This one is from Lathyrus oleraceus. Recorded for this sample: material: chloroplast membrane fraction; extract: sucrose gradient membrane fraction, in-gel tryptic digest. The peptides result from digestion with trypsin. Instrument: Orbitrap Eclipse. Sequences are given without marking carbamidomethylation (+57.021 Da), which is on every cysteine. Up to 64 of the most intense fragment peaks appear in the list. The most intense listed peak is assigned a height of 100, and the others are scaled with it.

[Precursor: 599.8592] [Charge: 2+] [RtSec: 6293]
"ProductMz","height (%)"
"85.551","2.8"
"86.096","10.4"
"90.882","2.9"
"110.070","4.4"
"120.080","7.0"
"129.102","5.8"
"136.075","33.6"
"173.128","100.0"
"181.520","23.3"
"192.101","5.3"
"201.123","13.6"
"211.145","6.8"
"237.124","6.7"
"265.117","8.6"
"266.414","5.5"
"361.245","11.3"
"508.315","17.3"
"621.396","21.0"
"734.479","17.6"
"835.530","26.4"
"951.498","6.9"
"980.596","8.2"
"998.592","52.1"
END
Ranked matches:
- SIYTLIFTLK (prob. 0.99)
Molecular formula: C59H95N11O15; Precursor error: +2.4 ppm; Matched intensity: 83%; Backbone bonds with an ion: 6 of 9; Species: Pisum sativum; Observed mass: 1197.704 Da; Residues the ladder does not order: S1-I2, T8-K10
Peak assignments: 86.096 Imm-L/I | 120.080 Imm-F | 129.102 y1-18 | 136.075 Imm-Y | 173.128 a2 | 201.123 b2 | 237.124 int(YT-28) | 265.117 int(YT) | 361.245 y3 | 508.315 y4 | 621.396 y5 | 734.479 y6 | 835.530 y7 | 998.592 y8